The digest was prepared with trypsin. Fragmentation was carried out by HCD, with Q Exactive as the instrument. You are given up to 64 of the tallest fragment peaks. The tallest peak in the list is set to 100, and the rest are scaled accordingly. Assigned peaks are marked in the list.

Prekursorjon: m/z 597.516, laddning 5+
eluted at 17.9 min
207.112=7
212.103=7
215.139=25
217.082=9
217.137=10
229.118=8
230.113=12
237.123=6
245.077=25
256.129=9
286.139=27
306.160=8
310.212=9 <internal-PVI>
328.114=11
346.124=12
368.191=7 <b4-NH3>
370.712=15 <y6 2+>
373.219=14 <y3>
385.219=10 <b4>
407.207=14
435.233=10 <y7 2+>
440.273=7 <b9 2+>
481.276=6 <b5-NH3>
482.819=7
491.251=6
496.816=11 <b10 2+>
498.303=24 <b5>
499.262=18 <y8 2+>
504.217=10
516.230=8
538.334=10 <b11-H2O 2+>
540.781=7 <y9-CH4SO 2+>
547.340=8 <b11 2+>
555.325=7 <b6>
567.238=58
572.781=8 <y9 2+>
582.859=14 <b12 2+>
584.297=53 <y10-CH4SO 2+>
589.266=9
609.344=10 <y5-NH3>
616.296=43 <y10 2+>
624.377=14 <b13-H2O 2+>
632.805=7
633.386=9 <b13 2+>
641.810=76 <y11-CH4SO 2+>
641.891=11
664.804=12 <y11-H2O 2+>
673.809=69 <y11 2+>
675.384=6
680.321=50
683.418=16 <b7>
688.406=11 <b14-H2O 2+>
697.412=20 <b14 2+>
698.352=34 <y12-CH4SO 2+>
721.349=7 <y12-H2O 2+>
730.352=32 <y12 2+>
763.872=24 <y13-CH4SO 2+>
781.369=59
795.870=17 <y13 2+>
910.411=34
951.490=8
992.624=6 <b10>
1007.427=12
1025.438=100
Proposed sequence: KANALGKPVITATQMLDSM(ox)QENPRPTR (99%)
Share of listed intensity explained: 52%
Cleavages seen: 18 of 26
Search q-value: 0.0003
Order not shown by the fragments: K1-A4, P8-V9, N22-R24, P25-R27